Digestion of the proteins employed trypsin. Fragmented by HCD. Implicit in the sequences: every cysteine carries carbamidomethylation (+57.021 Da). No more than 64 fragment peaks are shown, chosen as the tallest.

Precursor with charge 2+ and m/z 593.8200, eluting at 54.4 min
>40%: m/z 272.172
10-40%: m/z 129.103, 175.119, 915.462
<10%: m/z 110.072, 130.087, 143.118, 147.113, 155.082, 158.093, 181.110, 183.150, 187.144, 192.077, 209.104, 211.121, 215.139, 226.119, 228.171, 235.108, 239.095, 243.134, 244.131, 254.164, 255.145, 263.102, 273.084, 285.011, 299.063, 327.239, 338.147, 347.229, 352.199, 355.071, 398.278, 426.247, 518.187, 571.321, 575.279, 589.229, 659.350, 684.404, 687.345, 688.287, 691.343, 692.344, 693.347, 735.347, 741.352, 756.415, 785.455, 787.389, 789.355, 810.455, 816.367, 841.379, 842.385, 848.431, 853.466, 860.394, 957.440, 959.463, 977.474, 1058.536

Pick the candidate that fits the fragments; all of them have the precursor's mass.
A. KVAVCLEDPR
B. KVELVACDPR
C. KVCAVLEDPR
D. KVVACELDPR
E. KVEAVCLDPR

Final answer: D, KVVACELDPR. b and y ion matches: 8 for A, 6 for B, 6 for C, 11 for D and 7 for E.

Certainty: secure
Assigned peaks:
- 175.119: y1 +R
- 272.172: y2 +P
- 789.355: y6
- 860.394: y7 +A
- 959.463: y8 +V
- 1058.536: y9 +V
- 228.171: b2 +KV
- 327.239: b3 +V
- 398.278: b4 +A
- 687.345: b6 +CE
- 915.462: b8 +LD
- 158.093: y1-NH3
- 254.164: y2-H2O
- 255.145: y2-NH3
- 842.385: y7-H2O
- 215.139: int EL-CO
- 243.134: int EL